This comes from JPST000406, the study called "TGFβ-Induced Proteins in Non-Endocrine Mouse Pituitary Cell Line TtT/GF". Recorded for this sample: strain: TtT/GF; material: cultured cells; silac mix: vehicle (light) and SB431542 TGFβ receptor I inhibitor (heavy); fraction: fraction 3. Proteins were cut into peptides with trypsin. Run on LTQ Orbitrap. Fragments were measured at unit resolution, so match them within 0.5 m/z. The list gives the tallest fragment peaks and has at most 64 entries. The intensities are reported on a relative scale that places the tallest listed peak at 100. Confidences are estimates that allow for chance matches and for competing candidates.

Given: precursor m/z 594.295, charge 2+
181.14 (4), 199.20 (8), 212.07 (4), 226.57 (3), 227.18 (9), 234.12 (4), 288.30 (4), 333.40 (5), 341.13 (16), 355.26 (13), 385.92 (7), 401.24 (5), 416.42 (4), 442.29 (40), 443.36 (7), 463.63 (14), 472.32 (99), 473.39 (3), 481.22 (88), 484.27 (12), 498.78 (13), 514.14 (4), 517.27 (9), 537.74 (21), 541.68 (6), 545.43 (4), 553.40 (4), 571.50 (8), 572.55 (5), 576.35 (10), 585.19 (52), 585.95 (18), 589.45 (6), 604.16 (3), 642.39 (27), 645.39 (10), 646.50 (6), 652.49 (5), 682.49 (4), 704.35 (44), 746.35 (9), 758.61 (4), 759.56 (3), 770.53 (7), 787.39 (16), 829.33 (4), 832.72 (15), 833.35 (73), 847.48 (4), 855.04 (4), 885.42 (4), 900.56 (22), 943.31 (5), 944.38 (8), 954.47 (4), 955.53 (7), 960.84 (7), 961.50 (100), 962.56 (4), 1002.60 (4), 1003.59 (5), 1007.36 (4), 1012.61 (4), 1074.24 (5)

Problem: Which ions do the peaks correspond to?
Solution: 181.14 = y1+, 199.20 = a2+, 227.18 = b2+, 341.13 = y2+, 355.26 = b3+, 442.29 = y3+, 443.36 = y3+ 13C, 472.32 = y7-H2O++, 481.22 = y7++, 484.27 = b4+, 537.74 = y8++, 585.19 = precursor-H2O++, 704.35 = y5+, 746.35 = b6+, 829.33 = b7-H2O+, 833.35 = y6+, 847.48 = b7+, 943.31 = y7-H2O+, 944.38 = y7-NH3+, 961.50 = y7+, 962.56 = y7+ 13C, 1007.36 = b8+

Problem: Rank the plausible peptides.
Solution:
- ILQEDFTC[Carbamidomethyl]R[Label:13C(6)] (confidence 0.99)

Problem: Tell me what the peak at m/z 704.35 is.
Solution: m/z 704.35 is assigned as y5+, that is, the last 5 residues (DFTCR), charge 1+.